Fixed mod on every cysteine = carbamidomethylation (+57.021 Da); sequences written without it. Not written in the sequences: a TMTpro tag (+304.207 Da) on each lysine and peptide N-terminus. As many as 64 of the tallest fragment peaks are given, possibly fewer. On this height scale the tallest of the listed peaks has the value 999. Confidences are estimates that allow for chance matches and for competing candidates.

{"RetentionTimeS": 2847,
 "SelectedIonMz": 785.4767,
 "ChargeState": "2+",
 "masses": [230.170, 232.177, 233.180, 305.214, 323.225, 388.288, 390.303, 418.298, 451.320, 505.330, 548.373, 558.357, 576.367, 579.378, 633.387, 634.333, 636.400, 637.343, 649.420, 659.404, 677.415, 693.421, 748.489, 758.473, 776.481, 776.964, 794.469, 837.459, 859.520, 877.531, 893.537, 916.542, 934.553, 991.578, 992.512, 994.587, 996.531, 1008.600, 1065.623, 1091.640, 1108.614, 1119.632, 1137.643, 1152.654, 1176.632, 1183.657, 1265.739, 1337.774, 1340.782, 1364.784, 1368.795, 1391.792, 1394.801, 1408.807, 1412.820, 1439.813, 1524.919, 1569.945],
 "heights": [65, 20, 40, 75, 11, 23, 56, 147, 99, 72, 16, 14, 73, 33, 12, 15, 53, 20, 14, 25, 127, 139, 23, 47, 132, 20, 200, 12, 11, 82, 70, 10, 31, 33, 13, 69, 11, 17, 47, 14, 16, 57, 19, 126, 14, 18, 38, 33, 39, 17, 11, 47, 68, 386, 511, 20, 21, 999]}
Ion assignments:
m/z 451.320: y1 +K
m/z 579.378: y2 +Q
m/z 636.400: y3 +G
m/z 693.421: y4 +G
m/z 794.469: y5 +T
m/z 893.537: y6 +V
m/z 994.587: y7 +T
m/z 1065.623: y8 +A
m/z 1152.654: y9 +S
m/z 418.298: b1 +L
m/z 505.330: b2 +S
m/z 576.367: b3 +A
m/z 677.415: b4 +T
m/z 776.481: b5 +V
m/z 877.531: b6 +T
m/z 934.553: b7 +G
m/z 991.578: b8 +G
m/z 1119.632: b9 +Q
m/z 558.357: b3-18
m/z 659.404: b4-18
m/z 758.473: b5-18
m/z 859.520: b6-18
m/z 916.542: b7-18
m/z 390.303: a1
m/z 548.373: a3
m/z 649.420: a4
m/z 748.489: a5
m/z 1091.640: a9
m/z 776.964: precursor-17^2
m/z 1569.945: precursor
m/z 305.214: cleaved tag
Best match: LSATVTGGQK
ID confidence: confident
Molecular formula: C56[13C]14H122N14[15N]4O21; Precursor mass error: +0.3 ppm; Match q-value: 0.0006; Cleavage: one end was not made by the enzyme; Order not fixed by the main ion series: none

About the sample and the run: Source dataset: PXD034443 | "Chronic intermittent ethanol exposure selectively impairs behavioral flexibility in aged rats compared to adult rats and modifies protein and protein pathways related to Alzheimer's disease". The specimen is from Rattus norvegicus. Proteolysis: trypsin. Data acquired on Q Exactive HF.